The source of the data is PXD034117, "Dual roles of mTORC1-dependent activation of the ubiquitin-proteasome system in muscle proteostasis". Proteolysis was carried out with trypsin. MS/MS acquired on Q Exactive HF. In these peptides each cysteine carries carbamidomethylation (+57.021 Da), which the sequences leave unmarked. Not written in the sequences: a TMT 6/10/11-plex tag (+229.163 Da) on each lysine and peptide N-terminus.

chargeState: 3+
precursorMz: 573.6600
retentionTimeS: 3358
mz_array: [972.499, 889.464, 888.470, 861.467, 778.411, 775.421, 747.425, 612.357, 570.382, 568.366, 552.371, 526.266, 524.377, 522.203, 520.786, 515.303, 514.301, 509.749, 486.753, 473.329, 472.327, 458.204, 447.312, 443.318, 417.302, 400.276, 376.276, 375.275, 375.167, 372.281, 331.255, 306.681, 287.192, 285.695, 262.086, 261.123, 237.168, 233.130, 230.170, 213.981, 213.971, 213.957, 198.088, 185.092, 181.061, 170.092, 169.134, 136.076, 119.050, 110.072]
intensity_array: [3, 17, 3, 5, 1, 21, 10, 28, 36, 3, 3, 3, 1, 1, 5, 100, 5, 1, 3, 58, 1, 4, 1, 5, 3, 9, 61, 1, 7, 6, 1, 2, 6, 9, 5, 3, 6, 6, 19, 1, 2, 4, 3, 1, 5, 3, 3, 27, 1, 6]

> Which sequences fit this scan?
1. GLDPYNM[Oxidation]LPPK - almost certain, 99%

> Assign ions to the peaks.
- 136.076: Y immonium
- 230.170: intact tag
- 233.130: internal-PY-CO
- 237.168: y2++
- 261.123: internal-PY
- 262.086: internal-NM[Oxidation]
- 285.695: y3++
- 287.192: b1
- 372.281: a2
- 375.167: internal-PYN
- 376.276: y1
- 400.276: b2
- 473.329: y2
- 515.303: b3
- 522.203: internal-PYNM[Oxidation]
- 552.371: y3-H2O
- 570.382: y3
- 612.357: b4
- 747.425: a5
- 775.421: b5
- 861.467: a6
- 889.464: b6
- 972.499: b7-CH4SO